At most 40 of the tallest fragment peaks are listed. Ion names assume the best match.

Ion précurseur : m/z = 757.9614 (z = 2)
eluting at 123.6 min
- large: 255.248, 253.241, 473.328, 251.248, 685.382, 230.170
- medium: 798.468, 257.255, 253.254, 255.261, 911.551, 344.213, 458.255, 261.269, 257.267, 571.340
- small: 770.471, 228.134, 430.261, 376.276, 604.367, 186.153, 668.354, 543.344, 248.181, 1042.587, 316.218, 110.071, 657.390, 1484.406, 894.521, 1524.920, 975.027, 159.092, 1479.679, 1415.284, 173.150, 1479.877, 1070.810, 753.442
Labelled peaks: 376.28 -> y1 +K(tmt) | 473.33 -> y2 +P | 604.37 -> y3 +M | 344.21 -> b1 +(tmt)-N | 458.26 -> b2 +N | 571.34 -> b3 +L | 685.38 -> b4 +N | 798.47 -> b5 +L | 911.55 -> b6 +L | 1042.59 -> b7 +M | 668.35 -> b4-17 | 894.52 -> b6-17 | 316.22 -> a1 | 430.26 -> a2 | 543.34 -> a3 | 657.39 -> a4 | 770.47 -> a5 | 230.17 -> cleaved tag
Interpretation: (tmt)-NNLNLLMPK(tmt)
Probability: 99%
PTMs: a TMT 6/10/11-plex tag on the N-terminus and a TMT 6/10/11-plex tag on K9
Formula: C62[13C]8H121N15[15N]2O17S
Theoretical neutral mass: 1513.9056 Da
Error: +1.7 ppm
Intensity explained: 43%
Backbone bonds with an ion: 8 of 8
Precursor neutral mass: 1513.908 Da

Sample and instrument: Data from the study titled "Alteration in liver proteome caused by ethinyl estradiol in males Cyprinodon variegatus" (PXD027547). The sample analysed here came from Cyprinodon variegatus. Conditions of this sample: run type: fraction series; material: liver; sex: male; TMT mix: 5 ethinyl estradiol 100 ng/L pools and 5 solvent control (DMSO) pools; time: 7 days exposure. Enzymatic digestion was performed using trypsin. The peptides were measured on LTQ Orbitrap Elite.